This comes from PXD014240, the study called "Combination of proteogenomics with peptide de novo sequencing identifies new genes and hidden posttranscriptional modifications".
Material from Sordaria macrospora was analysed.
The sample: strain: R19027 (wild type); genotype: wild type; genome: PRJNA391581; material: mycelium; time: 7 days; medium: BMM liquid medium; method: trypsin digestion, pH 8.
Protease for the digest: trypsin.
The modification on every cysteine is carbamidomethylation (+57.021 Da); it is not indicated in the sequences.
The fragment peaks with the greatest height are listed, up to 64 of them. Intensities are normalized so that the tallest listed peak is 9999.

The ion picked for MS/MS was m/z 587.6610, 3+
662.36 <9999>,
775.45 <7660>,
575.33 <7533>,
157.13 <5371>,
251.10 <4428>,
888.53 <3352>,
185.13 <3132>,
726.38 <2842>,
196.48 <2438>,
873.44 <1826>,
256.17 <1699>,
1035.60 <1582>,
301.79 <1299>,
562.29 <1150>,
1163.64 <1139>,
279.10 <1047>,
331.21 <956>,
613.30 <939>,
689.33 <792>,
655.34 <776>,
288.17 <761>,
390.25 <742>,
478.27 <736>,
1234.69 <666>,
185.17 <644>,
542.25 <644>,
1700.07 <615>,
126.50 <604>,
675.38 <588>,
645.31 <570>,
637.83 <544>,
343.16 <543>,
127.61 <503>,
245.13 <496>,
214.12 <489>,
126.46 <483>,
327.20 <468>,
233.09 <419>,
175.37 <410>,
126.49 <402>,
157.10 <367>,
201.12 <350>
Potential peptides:
1. AIAAAEAGAFLISPFVGR, high
Molecular formula: C82H129N21O22
Error: -0.5 ppm
Explained intensity: 72%
Cleavages seen: 12 of 17
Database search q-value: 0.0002
Protein: Transaldolase (SMACR_05032, A0A8S9A325)
Protein positions: 166-183
Protein's organism: Sordaria macrospora
Residues whose order the peaks leave open: A1-I2, A5-E6, A7-G8, V16-R18
Ions assigned:
662.36 <9999> y6,
775.45 <7660> y7,
575.33 <7533> y5,
157.13 <5371> a2,
251.10 <4428> unassigned,
888.53 <3352> y8,
185.13 <3132> b2,
726.38 <2842> b9,
196.48 <2438> unassigned,
873.44 <1826> b10,
256.17 <1699> b3,
1035.60 <1582> y9,
301.79 <1299> unassigned,
562.29 <1150> unassigned,
1163.64 <1139> unassigned,
279.10 <1047> unassigned,
331.21 <956> y3,
613.30 <939> unassigned,
689.33 <792> unassigned,
655.34 <776> b8,
288.17 <761> y5++,
390.25 <742> unassigned,
478.27 <736> y4,
1234.69 <666> y12,
185.17 <644> unassigned,
542.25 <644> unassigned,
1700.07 <615> unassigned,
126.50 <604> unassigned,
675.38 <588> unassigned,
645.31 <570> unassigned,
637.83 <544> unassigned,
343.16 <543> int AAAE,
127.61 <503> unassigned,
245.13 <496> int PF,
214.12 <489> int AAA,
126.46 <483> unassigned,
327.20 <468> b4,
233.09 <419> unassigned,
175.37 <410> unassigned,
126.49 <402> unassigned,
157.10 <367> int VG,
201.12 <350> int IS